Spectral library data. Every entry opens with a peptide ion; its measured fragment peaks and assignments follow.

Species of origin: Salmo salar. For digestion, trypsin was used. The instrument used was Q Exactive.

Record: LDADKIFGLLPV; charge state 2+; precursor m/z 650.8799
173.129(6%)
184.074(27%)
201.123(5%) = a2
210.025(9%)
215.139(100%) = y2
229.119(7%) = b2
293.115(1%)
318.180(7%) = internal IFG
327.276(1%)
328.223(1%) = y3
386.245(1%)
403.272(1%)
415.184(2%) = b4
431.266(2%) = internal IFGL
440.864(1%)
442.275(2%)
525.270(1%) = b5-H2O
543.277(5%) = b5
559.358(2%)
613.276(1%)
632.320(4%)
638.353(5%) = b6-H2O
656.362(8%) = b6
706.311(2%)
724.418(2%)
745.417(2%)
752.415(1%)
769.441(1%)
826.471(1%)
858.512(1%)
860.449(5%) = b8
871.494(2%)
945.540(2%)
955.529(2%) = b9-H2O
973.525(7%)
Probability: 99%